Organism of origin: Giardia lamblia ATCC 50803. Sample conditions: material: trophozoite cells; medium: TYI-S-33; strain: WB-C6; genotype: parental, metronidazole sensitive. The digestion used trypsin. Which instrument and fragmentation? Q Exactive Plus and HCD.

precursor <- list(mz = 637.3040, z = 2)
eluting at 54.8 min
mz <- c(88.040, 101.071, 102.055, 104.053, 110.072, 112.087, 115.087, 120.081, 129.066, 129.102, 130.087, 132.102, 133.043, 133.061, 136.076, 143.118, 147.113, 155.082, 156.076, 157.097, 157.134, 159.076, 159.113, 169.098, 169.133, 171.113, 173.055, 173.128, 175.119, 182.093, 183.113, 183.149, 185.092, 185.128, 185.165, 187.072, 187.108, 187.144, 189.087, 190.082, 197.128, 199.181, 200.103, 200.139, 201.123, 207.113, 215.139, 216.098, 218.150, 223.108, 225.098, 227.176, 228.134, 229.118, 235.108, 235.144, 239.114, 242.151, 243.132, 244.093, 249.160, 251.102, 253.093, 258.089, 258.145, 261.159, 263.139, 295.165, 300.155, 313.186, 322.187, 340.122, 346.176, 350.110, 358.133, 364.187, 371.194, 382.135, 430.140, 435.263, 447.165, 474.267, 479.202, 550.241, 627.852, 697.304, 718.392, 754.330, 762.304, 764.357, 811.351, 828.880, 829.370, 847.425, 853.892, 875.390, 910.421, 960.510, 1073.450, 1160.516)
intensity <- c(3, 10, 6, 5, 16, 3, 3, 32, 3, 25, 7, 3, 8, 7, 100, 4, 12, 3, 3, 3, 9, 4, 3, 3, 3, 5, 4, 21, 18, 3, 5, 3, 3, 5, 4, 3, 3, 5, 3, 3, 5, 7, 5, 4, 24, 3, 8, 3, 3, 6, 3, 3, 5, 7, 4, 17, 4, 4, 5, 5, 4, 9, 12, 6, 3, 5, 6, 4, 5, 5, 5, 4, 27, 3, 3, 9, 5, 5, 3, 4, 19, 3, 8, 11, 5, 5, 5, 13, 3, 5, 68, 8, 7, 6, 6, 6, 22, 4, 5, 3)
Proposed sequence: LSYVGGFAGSC[+57.0215]R (secure, 99%)
Modified residues: carbamidomethylation on C11
Molecular formula: C55H84N16O17S
Calculated mass: 1272.5921 Da
Cleavages seen: 9 of 11
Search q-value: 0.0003
Protein: Uncharacterized protein (GL50803_007188, A8BRP6)
Measured neutral mass: 1272.593 Da
Order not fixed by the main ion series: G9-C11
Fragment annotation: imm(Y) (136.076) | y8 (811.351) | imm(F) (120.081) | b3-H2O (346.176) | int(VG-CO) (129.102) | b2 (201.123) | y9 (910.421) | a2 (173.128) | y1 (175.119) | int(YV-CO) (235.144) | y7 (754.330) | y5 (550.241) | int(AG-CO) (101.071) | b3 (364.187) | int(SY) (251.102) | y4 (479.202) | imm(C(cam)) (133.043) | int(SY-CO) (223.108) | int(YV) (263.139) | y6 (697.304) | b2-H2O (183.113) | y11 (1160.516) | int(VG) (157.097) | imm(R-NH3) (112.087) | int(AGS) (216.098) | int(AG) (129.066)